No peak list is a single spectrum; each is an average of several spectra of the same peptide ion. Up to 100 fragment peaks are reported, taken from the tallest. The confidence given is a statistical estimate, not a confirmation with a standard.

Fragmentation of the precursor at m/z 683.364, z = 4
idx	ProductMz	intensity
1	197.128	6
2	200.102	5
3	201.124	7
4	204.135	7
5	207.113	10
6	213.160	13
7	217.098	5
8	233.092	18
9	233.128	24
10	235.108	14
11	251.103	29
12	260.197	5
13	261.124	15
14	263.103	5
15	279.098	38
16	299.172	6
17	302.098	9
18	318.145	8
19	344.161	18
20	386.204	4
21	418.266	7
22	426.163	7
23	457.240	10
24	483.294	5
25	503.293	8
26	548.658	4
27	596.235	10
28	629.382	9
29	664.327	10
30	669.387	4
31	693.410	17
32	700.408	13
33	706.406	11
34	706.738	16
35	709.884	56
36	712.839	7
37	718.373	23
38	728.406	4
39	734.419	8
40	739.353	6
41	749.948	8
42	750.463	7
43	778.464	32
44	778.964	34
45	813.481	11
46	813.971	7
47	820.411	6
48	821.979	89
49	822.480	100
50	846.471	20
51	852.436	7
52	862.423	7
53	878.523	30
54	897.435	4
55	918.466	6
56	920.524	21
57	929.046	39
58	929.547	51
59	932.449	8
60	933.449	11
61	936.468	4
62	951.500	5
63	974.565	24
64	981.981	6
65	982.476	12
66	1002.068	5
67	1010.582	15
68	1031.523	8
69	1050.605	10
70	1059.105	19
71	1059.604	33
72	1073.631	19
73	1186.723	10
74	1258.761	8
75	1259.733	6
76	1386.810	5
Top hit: YDFSTPYTISGIQALVKKGNEGTIK [medium, 70%]; else YDFSTPYTISGIQALVKKGNEGTLK [very low, 30%]
Labelled peaks for the leading candidate: 200.102 int. QA, 201.124 y4-NH3(2+), 207.113 int. FS-CO, 213.160 int. LV, 217.098 int. FS-H2O, 233.128 int. PY-CO, 235.108 int. FS, 251.103 a2, 260.197 y2, 261.124 int. PY, 263.103 int. DF, 279.098 b2, 299.172 int. GIQ, 386.204 int. SGIQ, 418.266 y4, 426.163 b3, 596.235 b5-H2O, 629.382 y12(2+), 693.410 y13(2+), 706.406 y20(3+), 706.738 y20(3+)+i, 718.373 y7, 749.948 y14(2+), 750.463 y14(2+)+i, 778.464 y15(2+), 778.964 y15(2+)+i, 821.979 y16(2+), 822.480 y16(2+)+i, 846.471 y8, 878.523 y17(2+), 920.524 y18-NH3(2+), 929.046 y18(2+), 929.547 y18(2+)+i, 974.565 y9, 1002.068 y19-NH3(2+), 1010.582 y19(2+), 1059.105 y20(2+), 1059.604 y20(2+)+i, 1073.631 y10, 1186.723 y11

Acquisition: Source species: Escherichia coli. Peptides were fragmented with HCD.